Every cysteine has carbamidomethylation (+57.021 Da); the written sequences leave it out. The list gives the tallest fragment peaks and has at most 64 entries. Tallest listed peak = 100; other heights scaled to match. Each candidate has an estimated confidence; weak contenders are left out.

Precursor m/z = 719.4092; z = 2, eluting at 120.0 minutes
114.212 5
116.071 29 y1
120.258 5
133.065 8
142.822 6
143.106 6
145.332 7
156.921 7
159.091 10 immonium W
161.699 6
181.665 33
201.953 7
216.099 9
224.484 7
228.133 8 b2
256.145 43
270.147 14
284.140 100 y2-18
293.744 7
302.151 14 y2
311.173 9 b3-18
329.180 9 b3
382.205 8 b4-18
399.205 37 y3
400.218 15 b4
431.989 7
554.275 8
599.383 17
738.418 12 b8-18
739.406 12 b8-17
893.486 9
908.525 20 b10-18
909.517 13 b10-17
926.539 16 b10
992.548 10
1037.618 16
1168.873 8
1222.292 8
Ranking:
1. INTALATALGLPWP (confidence 0.99)
Mods: none
Elemental formula: C68H108N16O18
Calculated monoisotopic mass: 1436.8028 Da
Precursor error: +0.8 ppm
Explained intensity: 55%
Backbone bonds with an ion: 7 of 13
Protein: Endoribonuclease MazF4 (mazF4, P9WII5)
Position in protein: 92-105
Observed mass: 1436.804 Da

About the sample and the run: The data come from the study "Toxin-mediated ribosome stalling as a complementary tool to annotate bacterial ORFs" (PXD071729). Sample source (organism): Mycobacterium tuberculosis H37Rv. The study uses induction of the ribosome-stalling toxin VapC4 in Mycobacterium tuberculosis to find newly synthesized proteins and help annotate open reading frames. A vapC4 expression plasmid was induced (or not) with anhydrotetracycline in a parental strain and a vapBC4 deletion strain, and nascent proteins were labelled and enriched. The peptides come from proteins digested with trypsin. Acquisition instrument: Orbitrap Eclipse.